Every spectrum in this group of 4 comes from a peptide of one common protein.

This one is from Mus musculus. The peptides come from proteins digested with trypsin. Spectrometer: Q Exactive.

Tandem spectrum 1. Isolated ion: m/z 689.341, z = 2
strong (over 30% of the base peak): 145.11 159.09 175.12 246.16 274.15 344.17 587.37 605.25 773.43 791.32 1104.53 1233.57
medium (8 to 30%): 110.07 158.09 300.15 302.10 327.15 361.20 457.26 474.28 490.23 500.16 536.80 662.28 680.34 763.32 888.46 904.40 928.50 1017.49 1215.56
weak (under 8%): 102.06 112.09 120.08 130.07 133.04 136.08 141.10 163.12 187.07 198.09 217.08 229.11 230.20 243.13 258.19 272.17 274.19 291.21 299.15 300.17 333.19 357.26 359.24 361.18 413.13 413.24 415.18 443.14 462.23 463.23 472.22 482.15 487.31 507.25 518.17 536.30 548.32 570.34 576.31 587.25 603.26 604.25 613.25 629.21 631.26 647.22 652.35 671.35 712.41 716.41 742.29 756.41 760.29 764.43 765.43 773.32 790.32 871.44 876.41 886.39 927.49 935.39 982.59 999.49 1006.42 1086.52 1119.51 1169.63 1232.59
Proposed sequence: (itraq4)-ESEDGELLWR 99%
Peak identities:
y1: 175.12
y2: 361.20
y3: 474.28
y4: 587.37
y5: 716.41
y6: 773.43
y7: 888.46
y9: 1104.53
b1: 274.15
b2: 361.18
b3: 490.23
b4: 605.25
b5: 662.28
b6: 791.32
b7: 904.40
b8: 1017.49
y1-NH3: 158.09
y2-NH3: 344.17
y3-NH3: 457.26
y4-NH3: 570.34
y6-NH3: 756.41
y7-NH3: 871.44
y9-H2O: 1086.52
b3-H2O: 472.22
b4-H2O: 587.25
b7-H2O: 886.39
a1: 246.16
a2: 333.19
a3: 462.23
a6: 763.32
a7: 876.41
p-H2O++: 680.34
internal GE: 187.07
internal SE: 217.08
internal EL: 243.13
internal LW-CO: 272.17
internal GEL: 300.15
internal LW: 300.17
internal EDG: 302.10
internal GELL: 413.24
internal DGEL: 415.18
immonium E: 102.06
immonium R-NH3: 112.09
immonium W: 159.09
tag ion: 145.11

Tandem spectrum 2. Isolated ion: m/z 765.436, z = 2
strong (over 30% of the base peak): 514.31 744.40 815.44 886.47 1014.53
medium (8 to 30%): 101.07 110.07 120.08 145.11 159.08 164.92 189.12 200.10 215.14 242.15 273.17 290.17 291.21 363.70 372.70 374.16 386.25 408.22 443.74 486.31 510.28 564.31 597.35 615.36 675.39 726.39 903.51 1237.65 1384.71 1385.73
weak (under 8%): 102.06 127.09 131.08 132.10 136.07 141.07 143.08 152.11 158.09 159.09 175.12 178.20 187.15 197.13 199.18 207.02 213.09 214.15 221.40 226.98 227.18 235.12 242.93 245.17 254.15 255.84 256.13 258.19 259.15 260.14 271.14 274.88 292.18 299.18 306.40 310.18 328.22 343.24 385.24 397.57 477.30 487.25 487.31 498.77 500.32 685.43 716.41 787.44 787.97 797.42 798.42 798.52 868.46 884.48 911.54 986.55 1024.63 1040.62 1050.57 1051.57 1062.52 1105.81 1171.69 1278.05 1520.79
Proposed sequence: (itraq4)-QIQTEAAQLLTGL 99%
Peak identities:
y1: 132.10
y2: 189.12
y3: 290.17
b1: 273.17
b2: 386.25
b3: 514.31
b4: 615.36
b5: 744.40
b6: 815.44
b7: 886.47
b8: 1014.53
y4-H2O: 385.24
b4-H2O: 597.35
b5-H2O: 726.39
b6-H2O: 797.42
b6-NH3: 798.42
b7-H2O: 868.46
a1: 245.17
a5: 716.41
a6: 787.44
internal TG-CO: 131.08
internal TG-H2O: 141.07
internal AA: 143.08
internal TG: 159.08
internal LT-CO: 187.15
internal LT-H2O: 197.13
internal LL-CO: 199.18
internal AQ: 200.10
internal IQ-CO: 214.15
internal LT: 215.14
internal LL: 227.18
internal IQ: 242.15
internal AAQ: 271.14
internal LLT: 328.22
immonium Q: 101.07
immonium E: 102.06
tag ion: 145.11

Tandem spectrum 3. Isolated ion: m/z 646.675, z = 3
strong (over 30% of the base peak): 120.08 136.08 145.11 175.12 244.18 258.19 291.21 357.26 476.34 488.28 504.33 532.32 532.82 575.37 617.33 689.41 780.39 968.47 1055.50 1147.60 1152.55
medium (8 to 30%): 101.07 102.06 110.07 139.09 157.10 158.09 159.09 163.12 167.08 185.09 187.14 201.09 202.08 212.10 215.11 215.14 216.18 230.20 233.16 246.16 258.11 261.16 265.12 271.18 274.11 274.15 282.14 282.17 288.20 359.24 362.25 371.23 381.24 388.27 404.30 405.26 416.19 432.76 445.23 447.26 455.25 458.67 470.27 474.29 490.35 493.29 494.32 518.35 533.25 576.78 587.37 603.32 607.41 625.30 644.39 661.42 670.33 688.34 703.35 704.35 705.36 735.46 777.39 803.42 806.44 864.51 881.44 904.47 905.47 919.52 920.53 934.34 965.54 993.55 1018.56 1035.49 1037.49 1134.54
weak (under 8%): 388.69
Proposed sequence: (itraq4)-VLFANPPSSTYEEALR 99%
Peak identities:
y1: 175.12
y2: 288.20
y3: 359.24
y4: 488.28
y5: 617.33
y6: 780.39
y7: 881.44
y8: 968.47
y9: 1055.50
y10: 1152.55
y10++: 576.78
y11++: 625.30
b1: 244.18
b2: 357.26
b3: 504.33
b4: 575.37
b5: 689.41
y1-NH3: 158.09
y2-NH3: 271.18
y4-H2O: 470.27
y9-H2O: 1037.49
y10-H2O: 1134.54
a1: 216.18
a3: 476.34
a5: 661.42
internal PS-CO: 157.10
internal PS-H2O: 167.08
internal PS: 185.09
internal EA: 201.09
internal NP: 212.10
internal LF-CO: 233.16
internal LF: 261.16
internal TY: 265.12
internal PPS: 282.14
immonium E: 102.06
immonium F: 120.08
immonium Y: 136.08
tag ion: 145.11

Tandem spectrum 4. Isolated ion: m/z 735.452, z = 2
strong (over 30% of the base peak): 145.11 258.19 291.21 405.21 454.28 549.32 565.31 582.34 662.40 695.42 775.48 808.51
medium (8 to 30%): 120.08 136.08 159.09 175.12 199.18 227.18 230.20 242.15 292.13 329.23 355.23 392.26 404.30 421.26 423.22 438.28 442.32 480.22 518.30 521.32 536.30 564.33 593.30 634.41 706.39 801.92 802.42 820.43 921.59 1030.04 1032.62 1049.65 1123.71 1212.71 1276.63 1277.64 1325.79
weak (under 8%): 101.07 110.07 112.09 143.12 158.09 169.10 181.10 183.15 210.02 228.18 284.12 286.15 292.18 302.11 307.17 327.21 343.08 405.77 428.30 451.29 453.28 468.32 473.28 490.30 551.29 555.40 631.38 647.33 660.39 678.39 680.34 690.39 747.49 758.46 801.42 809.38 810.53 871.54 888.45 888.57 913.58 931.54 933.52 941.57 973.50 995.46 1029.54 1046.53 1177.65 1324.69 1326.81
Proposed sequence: (itraq4)-LYQLLIQYK(itraq4) 99%
Peak identities:
y1: 291.21
y2: 454.28
y3: 582.34
y4: 695.42
y5: 808.51
y6: 921.59
y7: 1049.65
y8: 1212.71
b1: 258.19
b2: 421.26
b3: 549.32
b4: 662.40
b5: 775.48
b6: 888.57
y3-H2O: 564.33
y3-NH3: 565.31
y4-NH3: 678.39
y7-NH3: 1032.62
b5-NH3: 758.46
b6-NH3: 871.54
a1: 230.20
a3: 521.32
a4: 634.41
a5: 747.49
internal LL-CO: 199.18
internal LL: 227.18
internal QL: 242.15
internal YQ: 292.13
internal QLL: 355.23
internal YQL: 405.21
internal QLLI: 468.32
internal YQLL: 518.30
immonium Q: 101.07
immonium Y: 136.08
tag ion: 145.11

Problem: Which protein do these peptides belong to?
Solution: Regulator of microtubule dynamics protein 1 (Rmdn1, Q9DCV4).

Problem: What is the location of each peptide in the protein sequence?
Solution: LYQLLIQYK (97-105), ESEDGELLWR (106-115), VLFANPPSSTYEEALR (226-241), QIQTEAAQLLTGL (293-305).

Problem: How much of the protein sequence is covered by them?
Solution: 48/305 residues (16%).